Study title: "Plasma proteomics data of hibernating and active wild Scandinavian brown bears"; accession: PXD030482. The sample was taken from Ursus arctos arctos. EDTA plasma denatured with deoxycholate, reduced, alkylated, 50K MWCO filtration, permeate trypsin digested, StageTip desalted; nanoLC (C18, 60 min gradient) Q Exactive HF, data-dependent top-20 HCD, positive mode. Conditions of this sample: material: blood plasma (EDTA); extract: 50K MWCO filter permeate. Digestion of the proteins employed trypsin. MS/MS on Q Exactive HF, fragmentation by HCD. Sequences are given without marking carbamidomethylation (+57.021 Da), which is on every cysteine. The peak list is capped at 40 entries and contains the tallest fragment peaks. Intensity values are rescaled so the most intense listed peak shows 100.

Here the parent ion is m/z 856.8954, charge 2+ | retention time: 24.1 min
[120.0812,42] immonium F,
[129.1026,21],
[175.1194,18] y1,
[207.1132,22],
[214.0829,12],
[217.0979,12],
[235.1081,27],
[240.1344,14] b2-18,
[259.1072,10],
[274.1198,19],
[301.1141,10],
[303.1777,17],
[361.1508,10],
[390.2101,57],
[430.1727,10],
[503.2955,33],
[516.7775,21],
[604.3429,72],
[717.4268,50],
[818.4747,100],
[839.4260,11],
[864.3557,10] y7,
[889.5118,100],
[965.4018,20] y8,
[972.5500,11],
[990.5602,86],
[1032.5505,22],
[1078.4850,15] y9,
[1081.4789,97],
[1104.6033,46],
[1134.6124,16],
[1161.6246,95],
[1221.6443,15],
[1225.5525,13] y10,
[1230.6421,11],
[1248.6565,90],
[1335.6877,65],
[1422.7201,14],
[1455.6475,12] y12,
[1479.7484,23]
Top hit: EKTEFLTANMDEER
Conf.: 90%
Other candidates: -
Molecular formula: C71H113N19O28S
Mass error: +2.3 ppm
Explained intensity: 11%
Backbone bonds with an ion: 6 of 13
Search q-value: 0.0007
Neutral mass: 1711.776 Da
Order taken from the database: E1-K2, T3-E4, A8-E13
Likely interfering peptide: FSGSSSGNTATLTISGAR [z=2] - b2 235.1081, y3 303.1777, y4 390.2101, y5 503.2955, y6 604.3429, y7 717.4268, y8 818.4747, y9 889.5118, y10 990.5602, y11 1104.6033, y12 1161.6246, y13 1248.6565, y14 1335.6877, y15 1422.7201, y16 1479.7484